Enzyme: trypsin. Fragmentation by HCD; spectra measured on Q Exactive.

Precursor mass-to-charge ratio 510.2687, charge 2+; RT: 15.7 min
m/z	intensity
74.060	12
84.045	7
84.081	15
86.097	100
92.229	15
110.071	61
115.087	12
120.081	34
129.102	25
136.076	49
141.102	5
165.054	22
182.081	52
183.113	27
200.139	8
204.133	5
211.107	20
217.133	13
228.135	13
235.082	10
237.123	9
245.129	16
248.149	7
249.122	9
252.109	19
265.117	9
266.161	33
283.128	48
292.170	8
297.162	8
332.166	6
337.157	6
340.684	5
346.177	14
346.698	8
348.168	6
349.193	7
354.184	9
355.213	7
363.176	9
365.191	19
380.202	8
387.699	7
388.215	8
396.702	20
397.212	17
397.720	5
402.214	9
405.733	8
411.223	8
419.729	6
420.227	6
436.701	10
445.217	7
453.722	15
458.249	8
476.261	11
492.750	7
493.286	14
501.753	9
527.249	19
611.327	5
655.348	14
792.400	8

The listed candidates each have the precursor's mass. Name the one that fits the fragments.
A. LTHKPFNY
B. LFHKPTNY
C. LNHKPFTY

LNHKPFTY, choice C.

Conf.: 0.99
Identified fragments: 74.060 [T immonium], 84.081 [K-NH3 immonium], 86.097 [L/I immonium], 110.071 [H immonium], 120.081 [F immonium], 136.076 [Y immonium], 182.081 [y1], 200.139 [a2], 211.107 [b2-NH3], 217.133 [int PF-CO], 228.135 [b2], 245.129 [int PF], 249.122 [int FT], 252.109 [int NH], 265.117 [y2-H2O], 266.161 [int HK], 283.128 [y2], 346.177 [int PFT], 348.168 [b3-NH3], 365.191 [b3], 380.202 [int NHK], 387.699 [y6-H2O++], 396.702 [y6++], 411.223 [b7-NH3++], 419.729 [b7++], 420.227 [b7++ isotope], 445.217 [y7-NH3++], 453.722 [y7++], 476.261 [b4-NH3], 493.286 [b4], 501.753 [precursor-NH3++], 527.249 [y4], 655.348 [y5], 792.400 [y6]